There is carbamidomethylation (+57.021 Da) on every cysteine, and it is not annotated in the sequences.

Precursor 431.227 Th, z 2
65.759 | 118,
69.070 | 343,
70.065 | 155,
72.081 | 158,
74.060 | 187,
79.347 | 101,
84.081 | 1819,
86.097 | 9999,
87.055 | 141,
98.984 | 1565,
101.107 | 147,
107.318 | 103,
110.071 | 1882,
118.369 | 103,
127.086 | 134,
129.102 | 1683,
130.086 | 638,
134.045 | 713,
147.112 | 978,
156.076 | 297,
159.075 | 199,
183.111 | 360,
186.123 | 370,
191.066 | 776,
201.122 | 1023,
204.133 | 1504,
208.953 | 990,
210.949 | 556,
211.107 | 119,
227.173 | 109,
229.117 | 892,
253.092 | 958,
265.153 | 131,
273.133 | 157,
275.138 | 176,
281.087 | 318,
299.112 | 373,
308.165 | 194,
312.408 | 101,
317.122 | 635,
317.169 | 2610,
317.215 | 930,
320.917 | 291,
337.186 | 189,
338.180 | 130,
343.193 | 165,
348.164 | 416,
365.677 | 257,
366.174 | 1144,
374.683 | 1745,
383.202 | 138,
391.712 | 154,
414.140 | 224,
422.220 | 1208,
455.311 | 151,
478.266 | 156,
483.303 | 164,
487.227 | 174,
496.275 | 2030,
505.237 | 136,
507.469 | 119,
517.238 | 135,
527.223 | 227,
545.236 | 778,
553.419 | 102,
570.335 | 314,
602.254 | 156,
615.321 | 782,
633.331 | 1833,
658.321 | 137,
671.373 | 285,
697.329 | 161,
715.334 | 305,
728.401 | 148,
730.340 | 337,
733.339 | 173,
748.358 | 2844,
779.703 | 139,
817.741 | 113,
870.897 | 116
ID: not identified

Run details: Source organism: Homo sapiens. Anti-Flag immunoprecipitation of G6PD, SDS-PAGE band excision, DTT/iodoacetamide, in-gel trypsin digestion, C18 desalting; nano reversed-phase LC (Reprosil, 60 min gradient), Q Exactive Plus positive mode, top-10 HCD. The sample: strain: HEK293T; material: immunoprecipitated Flag-tagged G6PD (gel band); extract: anti-Flag immunoprecipitation, in-gel tryptic digest. The digestion used trypsin. MS/MS fragmentation: HCD.